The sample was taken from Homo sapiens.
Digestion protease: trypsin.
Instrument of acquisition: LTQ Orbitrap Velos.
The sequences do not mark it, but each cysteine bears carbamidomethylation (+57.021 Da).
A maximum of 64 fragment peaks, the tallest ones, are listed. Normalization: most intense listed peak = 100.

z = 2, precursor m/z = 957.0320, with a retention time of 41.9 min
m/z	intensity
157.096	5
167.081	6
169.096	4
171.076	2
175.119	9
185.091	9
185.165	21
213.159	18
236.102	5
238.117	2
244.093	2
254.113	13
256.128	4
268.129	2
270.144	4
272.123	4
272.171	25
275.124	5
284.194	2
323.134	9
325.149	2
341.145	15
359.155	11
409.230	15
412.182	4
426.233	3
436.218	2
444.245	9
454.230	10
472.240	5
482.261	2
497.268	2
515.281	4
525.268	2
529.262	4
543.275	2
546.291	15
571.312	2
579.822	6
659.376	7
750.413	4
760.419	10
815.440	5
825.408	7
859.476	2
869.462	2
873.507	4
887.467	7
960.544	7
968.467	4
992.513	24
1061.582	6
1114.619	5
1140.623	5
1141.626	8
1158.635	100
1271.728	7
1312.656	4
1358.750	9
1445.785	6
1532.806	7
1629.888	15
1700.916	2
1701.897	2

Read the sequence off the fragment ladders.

At charge 2+, a precursor m/z of 957.0320 gives a neutral mass of 1912.049 Da.

The y ladder begins at 19.018 (water plus a proton) and is read from the C-terminus:
y1 175.119: +156.101 = R
y2 272.171: +97.052 = P
y3 409.230: +137.059 = H
y4 546.291: +137.061 = H
y5 659.376: +113.085 = L/I
y6 760.419: +101.043 = T
y7 873.507: +113.088 = L/I
y8 960.544: +87.037 = S
y9 1061.582: +101.038 = T
y10 1158.635: +97.053 = P
y11 1271.728: +113.093 = L/I
y12 1358.750: +87.022 = S
y13 1445.785: +87.035 = S
y14 1532.806: +87.021 = S
Step from the last y ion to MH+: 380.25 = an open gap

With a proton (1.007) as the starting point, the b ladder from the N-terminus reads:
b2 213.159: +212.152 = possibly L/I + V
b3 284.194: +71.035 = A

Across the two ladders, b 284.194 to the complement of y 1532.806: 97.06 = P

These singly charged ions give only part of the sequence: {212.152}APSSSLPTSLTLHHPR. Leu and Ile weigh the same, so both are written L.

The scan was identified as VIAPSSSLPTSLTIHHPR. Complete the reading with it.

Gap 212.152 -> VI (212.152)
Peptide mass: 1912.053 Da (calculated).

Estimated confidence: high, 99%
Peak labels: int(PS-CO) (157.096), int(PS-H2O) (167.081), int(AP) (169.096), y1 (175.119), int(PS) (185.091), a2 (185.165), b2 (213.159), int(APS-H2O) (238.117), int(PSS-H2O) (254.113), int(APS) (256.128), int(PSS) (272.123), y2 (272.171), int(HH) (275.124), b3 (284.194), int(PSSS) (359.155), y3 (409.230), int(PSSSL) (472.240), y4-NH3 (529.262), y4 (546.291), y10-NH3²⁺ (571.312), y10²⁺ (579.822), y5 (659.376), y6 (760.419), y15²⁺ (815.440), y7 (873.507), y8 (960.544), y9 (1061.582), y10-H2O (1140.623), y10-NH3 (1141.626), y10 (1158.635), y11 (1271.728), y12 (1358.750), y13 (1445.785), y14 (1532.806), y15 (1629.888), y16 (1700.916)